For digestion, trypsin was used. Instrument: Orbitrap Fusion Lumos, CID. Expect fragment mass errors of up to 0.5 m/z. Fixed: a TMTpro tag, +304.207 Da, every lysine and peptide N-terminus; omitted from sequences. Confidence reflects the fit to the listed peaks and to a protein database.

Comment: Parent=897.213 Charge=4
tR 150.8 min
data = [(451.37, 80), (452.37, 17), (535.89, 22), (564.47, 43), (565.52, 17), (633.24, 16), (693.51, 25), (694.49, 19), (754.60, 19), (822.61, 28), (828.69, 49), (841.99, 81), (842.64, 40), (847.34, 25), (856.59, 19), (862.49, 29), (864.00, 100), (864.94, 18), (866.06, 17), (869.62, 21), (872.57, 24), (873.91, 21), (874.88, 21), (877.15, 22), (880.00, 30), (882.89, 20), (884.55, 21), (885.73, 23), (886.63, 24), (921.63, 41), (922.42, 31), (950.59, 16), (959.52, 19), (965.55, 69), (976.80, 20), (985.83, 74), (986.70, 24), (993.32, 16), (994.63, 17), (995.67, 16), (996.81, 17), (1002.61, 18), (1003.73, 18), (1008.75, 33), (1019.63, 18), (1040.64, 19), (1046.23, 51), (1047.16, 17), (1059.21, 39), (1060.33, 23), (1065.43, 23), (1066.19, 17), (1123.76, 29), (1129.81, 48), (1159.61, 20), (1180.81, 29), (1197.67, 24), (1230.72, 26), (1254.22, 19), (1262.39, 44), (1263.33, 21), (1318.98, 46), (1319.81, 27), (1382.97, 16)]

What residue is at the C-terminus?
Lysine (K)

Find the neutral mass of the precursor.
Taking the proton mass 1.00728 off the m/z and then multiplying by 4 gives 3584.823 Da.

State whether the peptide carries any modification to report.
No, none.

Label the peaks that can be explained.
y1: 451.37
y1 M+1: 452.37
y2: 564.47
y2 M+1: 565.52
b8^2: 633.24
y3: 693.51
y4: 822.61
b11^2: 828.69
b12-H2O^2: 877.15
b13^2: 921.63
y5: 950.59
b14^2: 985.83
b15^2: 1059.21
b16^2: 1123.76
b17^2: 1180.81
b18^2: 1262.39
b19^2: 1318.98
b20^2: 1382.97

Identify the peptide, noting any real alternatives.
DESYRPIVDYIDAQFENYLQEELK
Posterior probability: 0.99

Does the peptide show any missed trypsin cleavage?
Count: 0.

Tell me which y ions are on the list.
y1, y2, y3, y4 and y5.

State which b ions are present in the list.
b8, b11, b13, b14, b15, b16, b17, b18, b19 and b20.